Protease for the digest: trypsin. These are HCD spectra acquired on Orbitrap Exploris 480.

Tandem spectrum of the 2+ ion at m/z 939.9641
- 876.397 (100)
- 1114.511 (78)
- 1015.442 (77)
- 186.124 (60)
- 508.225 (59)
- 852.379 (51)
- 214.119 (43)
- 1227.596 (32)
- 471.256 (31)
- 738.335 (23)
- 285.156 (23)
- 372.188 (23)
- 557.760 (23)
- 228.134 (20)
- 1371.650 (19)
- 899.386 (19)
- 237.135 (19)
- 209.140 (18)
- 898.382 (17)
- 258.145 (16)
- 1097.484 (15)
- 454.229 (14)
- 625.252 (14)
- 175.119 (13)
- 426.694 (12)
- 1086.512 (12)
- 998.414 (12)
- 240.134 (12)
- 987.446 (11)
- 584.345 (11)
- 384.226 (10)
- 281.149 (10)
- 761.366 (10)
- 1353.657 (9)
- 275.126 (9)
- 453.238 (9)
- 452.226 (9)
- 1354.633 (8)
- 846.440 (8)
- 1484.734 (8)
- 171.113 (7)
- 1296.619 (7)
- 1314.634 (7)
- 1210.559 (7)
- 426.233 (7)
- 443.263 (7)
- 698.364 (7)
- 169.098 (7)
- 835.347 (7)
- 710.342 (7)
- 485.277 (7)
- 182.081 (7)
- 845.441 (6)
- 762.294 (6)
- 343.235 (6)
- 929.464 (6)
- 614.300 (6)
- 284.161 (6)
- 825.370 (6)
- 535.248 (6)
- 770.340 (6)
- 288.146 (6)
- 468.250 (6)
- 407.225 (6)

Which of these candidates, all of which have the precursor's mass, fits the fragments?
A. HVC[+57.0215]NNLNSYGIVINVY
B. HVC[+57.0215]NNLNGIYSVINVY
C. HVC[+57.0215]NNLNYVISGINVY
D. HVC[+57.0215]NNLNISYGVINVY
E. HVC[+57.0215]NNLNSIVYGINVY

The answer is C.

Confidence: firm
Peak identities: {"internal GI": 171.113, "y1": 182.081, "internal NV-CO": 186.124, "a2": 209.140, "internal NV": 214.119, "internal NL": 228.134, "b2": 237.135, "internal ISG-H2O": 240.134, "internal ISG": 258.145, "y2": 281.149, "internal GIN": 285.156, "internal SGIN": 372.188, "internal GINV": 384.226, "b8^2": 508.225, "b9^2": 557.760, "b10^2": 614.300, "b5": 625.252, "a6": 710.342, "b6": 738.335, "b7-NH3": 835.347, "b7": 852.379, "a8": 987.446, "b8-NH3": 998.414, "b8": 1015.442, "a9": 1086.512, "b9-NH3": 1097.484, "b9": 1114.511, "b10-NH3": 1210.559, "b10": 1227.596, "b11-H2O": 1296.619, "b11": 1314.634, "b12-NH3": 1354.633, "b12": 1371.650, "b13": 1484.734}